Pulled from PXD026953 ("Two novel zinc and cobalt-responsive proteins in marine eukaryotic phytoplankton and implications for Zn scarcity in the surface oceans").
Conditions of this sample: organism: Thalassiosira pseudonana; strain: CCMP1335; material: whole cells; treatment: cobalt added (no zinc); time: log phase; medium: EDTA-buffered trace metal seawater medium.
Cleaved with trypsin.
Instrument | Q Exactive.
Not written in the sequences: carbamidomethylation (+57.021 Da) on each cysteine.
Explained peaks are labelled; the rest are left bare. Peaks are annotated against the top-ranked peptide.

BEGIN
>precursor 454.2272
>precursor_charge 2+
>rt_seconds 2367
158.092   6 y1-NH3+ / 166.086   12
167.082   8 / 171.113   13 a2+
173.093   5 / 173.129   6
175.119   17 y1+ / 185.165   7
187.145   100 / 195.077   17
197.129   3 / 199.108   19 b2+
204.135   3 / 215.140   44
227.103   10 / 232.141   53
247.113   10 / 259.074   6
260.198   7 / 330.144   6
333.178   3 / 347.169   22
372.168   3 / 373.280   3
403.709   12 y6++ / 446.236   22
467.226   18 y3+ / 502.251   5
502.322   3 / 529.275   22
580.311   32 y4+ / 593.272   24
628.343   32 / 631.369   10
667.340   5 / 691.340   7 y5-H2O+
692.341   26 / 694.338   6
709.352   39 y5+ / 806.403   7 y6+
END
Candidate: TPELYER - near certain, 99%
Molecular formula: C40H62N10O14
Mass error: -5.3 ppm
Intensity explained: 26%
Backbone bonds with an ion: 5 of 6
Protein: plant cystathionine gamma-synthase (CBL1, B8CCE6)
Position in protein: 213-219
Neutral mass: 906.440 Da
Order taken from the database: Y5-E6